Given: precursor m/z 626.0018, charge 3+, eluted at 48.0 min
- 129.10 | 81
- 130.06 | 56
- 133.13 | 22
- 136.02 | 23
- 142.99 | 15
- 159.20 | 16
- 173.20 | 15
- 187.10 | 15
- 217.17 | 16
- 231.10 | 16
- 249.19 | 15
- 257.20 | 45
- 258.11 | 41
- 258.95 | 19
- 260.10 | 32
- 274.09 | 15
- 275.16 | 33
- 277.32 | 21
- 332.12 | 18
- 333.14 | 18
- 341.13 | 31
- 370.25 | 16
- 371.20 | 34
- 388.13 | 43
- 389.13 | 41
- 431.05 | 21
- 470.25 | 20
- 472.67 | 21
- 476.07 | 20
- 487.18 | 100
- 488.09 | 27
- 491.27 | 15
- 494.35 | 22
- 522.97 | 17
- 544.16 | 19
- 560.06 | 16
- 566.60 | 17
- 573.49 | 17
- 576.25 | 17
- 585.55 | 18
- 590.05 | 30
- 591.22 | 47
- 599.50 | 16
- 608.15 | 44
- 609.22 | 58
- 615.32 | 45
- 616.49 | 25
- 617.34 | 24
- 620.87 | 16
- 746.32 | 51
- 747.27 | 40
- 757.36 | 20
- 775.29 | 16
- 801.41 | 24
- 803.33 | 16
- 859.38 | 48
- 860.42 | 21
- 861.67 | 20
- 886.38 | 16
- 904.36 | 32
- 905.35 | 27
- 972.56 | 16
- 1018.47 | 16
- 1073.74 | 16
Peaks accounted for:
mz,ion
275.16,y2 +QK
487.18,y4 +PD
615.32,y5 +K
746.32,y6 +M
859.38,y7 +L
972.56,y8 +I
803.33,b6
904.36,b7 +T
801.41,b13^2
129.10,y1-H2O
257.20,y2-H2O
886.38,b7-H2O
775.29,a6
488.09,y4 iso1
860.42,y7 iso1
Sequences that fit:
- KNLC(cam)TWTILMKPDQK - 99%
Modifications: carbamidomethylation on C4
Chemical formula: C83H138N22O23S2
Theoretical neutral mass: 1874.9747 Da
Explained intensity: 33%
Measured neutral mass: 1874.984 Da
Residues whose order the peaks leave open: K1-W6, P12-D13, Q14-K15

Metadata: The sample analysed here came from Sus scrofa domesticus. The study asks which proteins in seminal plasma extracellular vesicles relate to sperm motility in boars. Eight Duroc boars were split into high and low sperm motility groups (four each), and vesicle proteomes were compared by label-free LC-MS/MS alongside whole-transcriptome sequencing. Conditions of this sample: strain: Duroc; material: seminal plasma extracellular vesicles; method: nano-LC C18, Orbitrap Fusion Lumos, positive mode, data-dependent acquisition. The sample was digested using trypsin. Tandem mass spectra were obtained by HCD. Expect fragment mass errors of up to 0.5 m/z.